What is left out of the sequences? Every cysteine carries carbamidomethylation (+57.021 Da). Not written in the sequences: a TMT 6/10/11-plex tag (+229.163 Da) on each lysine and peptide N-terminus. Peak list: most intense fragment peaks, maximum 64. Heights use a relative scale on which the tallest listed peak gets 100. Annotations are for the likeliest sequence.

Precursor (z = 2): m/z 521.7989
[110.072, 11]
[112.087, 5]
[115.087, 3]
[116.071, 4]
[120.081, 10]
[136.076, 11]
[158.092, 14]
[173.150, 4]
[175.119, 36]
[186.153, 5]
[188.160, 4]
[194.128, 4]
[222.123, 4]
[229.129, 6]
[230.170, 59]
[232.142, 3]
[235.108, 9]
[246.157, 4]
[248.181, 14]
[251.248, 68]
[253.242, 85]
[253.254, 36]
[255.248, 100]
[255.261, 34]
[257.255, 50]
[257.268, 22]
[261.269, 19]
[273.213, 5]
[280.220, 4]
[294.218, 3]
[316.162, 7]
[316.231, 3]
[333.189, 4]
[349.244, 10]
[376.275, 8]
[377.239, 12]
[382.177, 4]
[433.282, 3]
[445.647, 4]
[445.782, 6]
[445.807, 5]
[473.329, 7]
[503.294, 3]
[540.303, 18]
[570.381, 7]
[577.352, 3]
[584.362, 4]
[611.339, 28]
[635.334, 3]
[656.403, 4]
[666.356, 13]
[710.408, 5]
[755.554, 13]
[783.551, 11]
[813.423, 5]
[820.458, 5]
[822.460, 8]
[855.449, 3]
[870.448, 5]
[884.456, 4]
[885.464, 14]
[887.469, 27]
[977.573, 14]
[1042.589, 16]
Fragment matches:
ion	m/z
y1	175.119
y2	246.157
y3	333.189
y5	503.294
y6	666.356
b1	377.239
b2	540.303
b3	611.339
b4	710.408
y1-NH3	158.092
y2-NH3	229.129
y3-NH3	316.162
a1	349.244
parent	1042.589
R-NH3 immonium	112.087
F immonium	120.081
Y immonium	136.076
tag ion	230.170
Likeliest peptide: FYAVSAR - 99%
Molecular formula: C46[13C]4H76N11[15N]O12; Calculated monoisotopic mass: 1041.5810 Da; Mass error: +2.1 ppm; Bond coverage: 6 of 6; Taxon: Cyprinodon variegatus

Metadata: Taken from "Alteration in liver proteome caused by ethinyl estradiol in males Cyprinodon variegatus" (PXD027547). The sample was prepared from Cyprinodon variegatus. Recorded for this sample: run type: fraction series; material: liver; sex: male; TMT mix: 5 ethinyl estradiol 100 ng/L pools and 5 solvent control (DMSO) pools; time: 7 days exposure. Proteolytic enzyme: trypsin. Recorded on LTQ Orbitrap Elite.